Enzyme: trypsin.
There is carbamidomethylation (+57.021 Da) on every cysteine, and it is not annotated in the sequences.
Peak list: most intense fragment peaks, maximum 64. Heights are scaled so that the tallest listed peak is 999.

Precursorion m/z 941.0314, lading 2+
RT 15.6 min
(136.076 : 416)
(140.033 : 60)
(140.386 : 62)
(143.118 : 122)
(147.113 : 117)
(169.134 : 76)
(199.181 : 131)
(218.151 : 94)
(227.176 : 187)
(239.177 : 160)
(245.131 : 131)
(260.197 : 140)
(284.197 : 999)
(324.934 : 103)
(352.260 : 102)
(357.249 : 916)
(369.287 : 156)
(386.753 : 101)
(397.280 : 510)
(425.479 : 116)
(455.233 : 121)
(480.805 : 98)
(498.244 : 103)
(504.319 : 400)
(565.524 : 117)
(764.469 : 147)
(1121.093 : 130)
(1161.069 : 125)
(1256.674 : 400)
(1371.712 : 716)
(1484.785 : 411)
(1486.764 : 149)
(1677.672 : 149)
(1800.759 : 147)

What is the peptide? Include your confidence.
GLILLDYNQSFLFPLK
How sure: near certain
Other candidates: nothing close

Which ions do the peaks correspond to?
Imm-Y	136.076
a2	143.118
y1	147.113
LI-CO internal	199.181
LI internal	227.176
FP internal	245.131
y2	260.197
b3	284.197
y3	357.249
a4	369.287
b4	397.280
y4	504.319
y6	764.469
y10	1256.674
y11	1371.712
y12	1484.785

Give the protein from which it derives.
Tol-Pal system protein TolB (tolB, O25751, Helicobacter pylori), residues 393 to 408.

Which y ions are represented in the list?
y1, y2, y3, y4, y6, y10, y11 and y12.

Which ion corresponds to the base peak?
m/z: 284.197 | Ion: b3 | Description: the first 3 residues (GLI), charge 1+

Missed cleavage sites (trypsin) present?
None were missed.